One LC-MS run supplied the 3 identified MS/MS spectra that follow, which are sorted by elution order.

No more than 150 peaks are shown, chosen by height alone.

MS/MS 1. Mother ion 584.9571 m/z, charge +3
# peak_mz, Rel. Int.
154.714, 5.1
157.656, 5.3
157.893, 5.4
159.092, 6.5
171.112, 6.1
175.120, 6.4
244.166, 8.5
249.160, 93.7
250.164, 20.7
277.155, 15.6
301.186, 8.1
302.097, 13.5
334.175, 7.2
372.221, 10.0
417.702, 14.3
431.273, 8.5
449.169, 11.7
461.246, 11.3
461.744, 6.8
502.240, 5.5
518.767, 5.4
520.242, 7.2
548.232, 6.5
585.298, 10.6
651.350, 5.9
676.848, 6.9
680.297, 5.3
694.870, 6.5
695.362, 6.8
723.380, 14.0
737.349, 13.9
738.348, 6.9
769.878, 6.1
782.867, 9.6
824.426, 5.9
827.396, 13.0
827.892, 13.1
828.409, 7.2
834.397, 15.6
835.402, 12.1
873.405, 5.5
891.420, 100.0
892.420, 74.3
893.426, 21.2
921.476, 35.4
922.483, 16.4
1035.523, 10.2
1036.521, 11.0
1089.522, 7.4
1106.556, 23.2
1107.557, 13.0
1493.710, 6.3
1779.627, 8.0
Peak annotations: y3 = 431.273, y5 = 723.380, y6 = 824.426, y7 = 921.476, y7^2 = 461.246, y8 = 1035.523, y9 = 1106.556, y11^2 = 676.848, y13^2 = 769.878, y14^2 = 827.396, b5 = 548.232, y9-NH3 = 1089.522, a5 = 520.242, N(+0.98)GE internal = 302.097, N(+0.98)GEF internal = 449.169, y7^2 isotope = 461.744, y14^2 isotope = 827.892, y7 isotope = 922.483, y8 isotope = 1036.521, y9 isotope = 1107.557
Rank 1: VN(+0.98)GEFVANPTYEQRK
Match probability: 0.90
Modified residues: deamidation on N2

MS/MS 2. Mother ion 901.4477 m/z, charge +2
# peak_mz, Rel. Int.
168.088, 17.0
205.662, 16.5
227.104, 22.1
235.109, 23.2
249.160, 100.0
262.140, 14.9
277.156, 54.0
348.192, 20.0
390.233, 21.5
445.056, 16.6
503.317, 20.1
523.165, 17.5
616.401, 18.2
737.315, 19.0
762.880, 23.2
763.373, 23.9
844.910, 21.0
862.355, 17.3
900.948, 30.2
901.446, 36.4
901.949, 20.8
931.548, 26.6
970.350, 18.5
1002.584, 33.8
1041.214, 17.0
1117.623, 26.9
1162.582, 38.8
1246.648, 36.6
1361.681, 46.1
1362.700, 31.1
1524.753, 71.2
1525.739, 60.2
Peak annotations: y2 = 262.140, y3 = 390.233, y4 = 503.317, y5 = 616.401, y8 = 931.548, y9 = 1002.584, y10 = 1117.623, y11 = 1246.648, y12 = 1361.681, y13 = 1524.753, y13^2 = 762.880, b2 = 277.156, a2 = 249.160, precursor^2 = 900.948, YDED internal = 523.165, precursor^2 isotope = 901.446, precursor^2 2nd isotope = 901.949
Rank 1: IYYDEDASLDILKDK isolated at M+1
Match probability: 0.99
Modified residues: none

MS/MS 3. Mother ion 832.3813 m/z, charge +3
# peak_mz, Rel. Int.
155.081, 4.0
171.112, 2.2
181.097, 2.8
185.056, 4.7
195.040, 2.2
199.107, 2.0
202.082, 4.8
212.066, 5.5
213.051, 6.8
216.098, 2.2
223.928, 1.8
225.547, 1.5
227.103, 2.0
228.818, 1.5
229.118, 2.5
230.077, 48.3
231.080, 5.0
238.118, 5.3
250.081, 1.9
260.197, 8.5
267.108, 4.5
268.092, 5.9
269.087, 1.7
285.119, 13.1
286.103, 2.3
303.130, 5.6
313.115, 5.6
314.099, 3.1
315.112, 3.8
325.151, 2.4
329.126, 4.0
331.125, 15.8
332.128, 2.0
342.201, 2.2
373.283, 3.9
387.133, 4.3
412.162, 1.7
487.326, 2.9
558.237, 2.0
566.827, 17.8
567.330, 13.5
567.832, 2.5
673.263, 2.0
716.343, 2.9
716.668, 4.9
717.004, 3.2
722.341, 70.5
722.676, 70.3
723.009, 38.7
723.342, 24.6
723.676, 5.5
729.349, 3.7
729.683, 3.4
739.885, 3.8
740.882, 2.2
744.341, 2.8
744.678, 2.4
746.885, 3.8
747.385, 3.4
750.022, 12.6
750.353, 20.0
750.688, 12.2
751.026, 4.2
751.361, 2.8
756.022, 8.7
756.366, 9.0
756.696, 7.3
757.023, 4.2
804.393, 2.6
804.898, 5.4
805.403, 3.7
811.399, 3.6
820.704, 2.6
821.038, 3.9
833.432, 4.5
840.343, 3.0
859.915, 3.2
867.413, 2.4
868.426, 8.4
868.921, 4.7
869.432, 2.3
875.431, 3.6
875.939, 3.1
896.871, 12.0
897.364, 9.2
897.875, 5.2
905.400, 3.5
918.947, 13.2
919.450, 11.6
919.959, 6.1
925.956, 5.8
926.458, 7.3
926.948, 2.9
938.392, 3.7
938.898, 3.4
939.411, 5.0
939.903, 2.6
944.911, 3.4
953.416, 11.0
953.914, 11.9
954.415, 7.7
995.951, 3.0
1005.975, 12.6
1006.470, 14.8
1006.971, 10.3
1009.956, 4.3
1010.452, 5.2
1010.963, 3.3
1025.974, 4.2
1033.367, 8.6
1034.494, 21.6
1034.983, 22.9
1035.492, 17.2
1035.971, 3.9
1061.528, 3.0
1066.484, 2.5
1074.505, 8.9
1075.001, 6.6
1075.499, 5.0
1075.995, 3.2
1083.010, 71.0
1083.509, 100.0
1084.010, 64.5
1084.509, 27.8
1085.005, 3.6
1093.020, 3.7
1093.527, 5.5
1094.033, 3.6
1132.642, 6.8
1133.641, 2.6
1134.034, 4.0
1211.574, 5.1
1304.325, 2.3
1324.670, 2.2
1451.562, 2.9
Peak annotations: y2 = 260.197, y3 = 373.283, y4 = 487.326, y9 = 1132.642, y9^2 = 566.827, y12^2 = 739.885, y13^2 = 804.393, y14^2 = 868.426, y15^2 = 918.947, y16^2 = 1005.975, y17^2 = 1034.494, y18^2 = 1083.010, y18^3 = 722.341, y19^3 = 756.022, b2 = 230.077, b3 = 331.125, y14-NH3^2 = 859.915, y17-NH3^2 = 1025.974, y18-NH3^2 = 1074.505, b2-H2O = 212.066, b2-NH3 = 213.051, b3-H2O = 313.115, b3-NH3 = 314.099, a2 = 202.082, a3 = 303.130, PG internal = 155.081, TP-CO internal = 171.112, TP-H2O internal = 181.097, TP internal = 199.107, NT internal = 216.098, PGC(+71.04) internal = 329.126, PGC(+71.04)TQ internal = 558.237, b2 isotope = 231.080, b3 isotope = 332.128, y9^2 isotope = 567.330, y9^2 2nd isotope = 567.832, y18^3 isotope = 722.676, y18^3 2nd isotope = 723.009, y18^3 3rd isotope = 723.342, y14^2 isotope = 868.921, y15^2 isotope = 919.450, y15^2 2nd isotope = 919.959, y16^2 isotope = 1006.470, y16^2 2nd isotope = 1006.971, y18-NH3^2 isotope = 1075.001, y18-NH3^2 2nd isotope = 1075.499, y18-NH3^2 3rd isotope = 1075.995, y18^2 isotope = 1083.509, y18^2 2nd isotope = 1084.010, y18^2 3rd isotope = 1084.509, y9 isotope = 1133.641
Rank 1: DNTPGC(+71.04)TQEAC(+57.02)DFRDNLNLLK
Match probability: 0.90
Modified residues: propionamide on C6 and carbamidomethylation on C11

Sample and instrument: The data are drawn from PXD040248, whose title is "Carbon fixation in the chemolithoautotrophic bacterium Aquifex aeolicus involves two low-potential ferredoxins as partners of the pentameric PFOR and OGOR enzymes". Taxonomy: Aquifex aeolicus. Conditions of this sample: strain: VF5; material: cells; medium: SME mineral medium with H2/CO2 and thiosulfate; time: late exponential phase; extract: soluble fraction. The digestion used trypsin. Data were collected with HCD fragmentation on Q Exactive.